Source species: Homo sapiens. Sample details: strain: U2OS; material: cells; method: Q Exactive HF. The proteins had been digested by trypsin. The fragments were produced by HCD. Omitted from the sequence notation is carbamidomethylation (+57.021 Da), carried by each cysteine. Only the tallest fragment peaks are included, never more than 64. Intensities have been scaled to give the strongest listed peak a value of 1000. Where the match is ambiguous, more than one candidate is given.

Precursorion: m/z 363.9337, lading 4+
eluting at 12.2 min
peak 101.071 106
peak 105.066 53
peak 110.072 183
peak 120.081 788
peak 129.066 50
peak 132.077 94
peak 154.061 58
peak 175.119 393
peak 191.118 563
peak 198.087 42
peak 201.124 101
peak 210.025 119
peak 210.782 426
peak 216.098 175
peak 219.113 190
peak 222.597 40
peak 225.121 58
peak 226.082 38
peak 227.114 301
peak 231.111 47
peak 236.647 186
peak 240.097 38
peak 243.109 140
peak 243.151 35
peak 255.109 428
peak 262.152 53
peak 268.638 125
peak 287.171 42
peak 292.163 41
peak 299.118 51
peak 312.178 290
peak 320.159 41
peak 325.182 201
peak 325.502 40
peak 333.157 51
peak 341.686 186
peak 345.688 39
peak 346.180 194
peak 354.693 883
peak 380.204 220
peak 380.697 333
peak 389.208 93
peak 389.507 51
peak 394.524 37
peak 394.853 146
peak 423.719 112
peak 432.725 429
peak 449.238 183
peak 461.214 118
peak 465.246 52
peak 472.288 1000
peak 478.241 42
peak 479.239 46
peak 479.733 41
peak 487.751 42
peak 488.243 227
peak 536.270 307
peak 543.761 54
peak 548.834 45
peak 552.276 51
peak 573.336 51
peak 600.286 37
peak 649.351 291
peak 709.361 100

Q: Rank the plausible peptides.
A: {"AFNQQSQLSHHR": 0.99}

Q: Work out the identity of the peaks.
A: 101.07 immonium Q, 110.07 immonium H, 120.08 immonium F, 175.12 y1, 191.12 a2, 198.09 internal QS-H2O, 201.12 internal LS, 216.10 internal QS, 219.11 b2, 225.12 y3 2+, 243.11 internal NQ, 268.64 y4 2+, 312.18 y2, 325.18 y5 2+, 333.16 b3, 380.20 y6-H2O 2+, 380.70 y6-NH3 2+, 389.21 y6 2+, 423.72 y7-H2O 2+, 432.73 y7 2+, 449.24 y3, 461.21 b4, 487.75 y8-H2O 2+, 488.24 y8-NH3 2+, 536.27 y4, 552.28 y9-NH3 2+, 649.35 y5

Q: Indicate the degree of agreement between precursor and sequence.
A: The expected m/z is 363.9327, making the error +2.7 ppm.

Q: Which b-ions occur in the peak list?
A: b2, b3 and b4.

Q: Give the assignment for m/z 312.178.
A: The peak at m/z 312.178 is assigned to y2, which represents the last 2 residues (HR), charge 1+.